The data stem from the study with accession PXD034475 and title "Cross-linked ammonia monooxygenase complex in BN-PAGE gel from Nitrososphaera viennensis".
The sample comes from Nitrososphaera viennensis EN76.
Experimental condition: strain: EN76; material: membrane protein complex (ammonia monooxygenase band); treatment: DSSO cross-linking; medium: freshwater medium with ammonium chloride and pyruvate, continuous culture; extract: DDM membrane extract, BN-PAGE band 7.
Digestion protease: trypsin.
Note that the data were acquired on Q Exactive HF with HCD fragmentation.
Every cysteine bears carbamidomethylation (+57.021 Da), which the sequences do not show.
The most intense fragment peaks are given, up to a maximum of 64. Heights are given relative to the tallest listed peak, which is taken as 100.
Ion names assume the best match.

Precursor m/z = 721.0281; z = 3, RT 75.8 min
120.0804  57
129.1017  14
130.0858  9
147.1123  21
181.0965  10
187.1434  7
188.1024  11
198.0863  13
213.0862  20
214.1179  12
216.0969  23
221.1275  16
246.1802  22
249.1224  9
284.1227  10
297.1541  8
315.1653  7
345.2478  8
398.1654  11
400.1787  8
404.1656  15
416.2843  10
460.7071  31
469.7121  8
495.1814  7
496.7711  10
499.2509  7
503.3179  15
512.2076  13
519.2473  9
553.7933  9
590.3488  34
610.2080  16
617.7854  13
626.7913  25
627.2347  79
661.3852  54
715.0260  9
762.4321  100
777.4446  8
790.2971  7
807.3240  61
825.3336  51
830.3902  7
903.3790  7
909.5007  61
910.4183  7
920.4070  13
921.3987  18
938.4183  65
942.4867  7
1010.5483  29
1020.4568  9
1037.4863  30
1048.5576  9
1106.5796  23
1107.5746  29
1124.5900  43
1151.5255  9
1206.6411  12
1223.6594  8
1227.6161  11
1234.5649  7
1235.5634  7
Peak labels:
  120.08 F immonium
  129.10 y1-H2O
  130.09 y1-NH3
  147.11 y1
  188.10 internal NT-CO
  198.09 internal NT-H2O
  213.09 b2
  214.12 internal VN
  216.10 internal NT
  221.13 internal TF-CO
  246.18 y2
  249.12 internal TF
  284.12 b3
  297.15 internal VNT-H2O
  315.17 internal VNT
  345.25 y3
  398.17 b4
  416.28 y4
  495.18 b5-NH3
  496.77 y10-H2O++
  503.32 y5
  512.21 b5
  553.79 y11-H2O++
  590.35 y6
  610.21 b6-NH3
  627.23 b6
  661.39 y7
  715.03 parent-H2O+++
  762.43 y8
  807.32 b8-H2O
  825.33 b8
  909.50 y9
  910.42 a9
  920.41 b9-H2O
  921.40 b9-NH3
  938.42 b9
  1010.55 y10
  1020.46 b10-NH3
  1037.49 b10
  1106.58 y11-H2O
  1107.57 y11-H2O isotope
  1124.59 y11
  1151.53 b11
  1206.64 y12-NH3
  1223.66 y12
  1234.56 b12-H2O
  1235.56 b12-H2O isotope
Ranking:
- PDANNDPTLVNTFTASSAVVK (99%)
PTMs: none | Chemical formula: C93H149N25O34 | Precursor error: -3.4 ppm | Share of listed intensity explained: 86% | Backbone bonds with an ion: 18 of 20 | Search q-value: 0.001 | Cleavage: one end was not made by the enzyme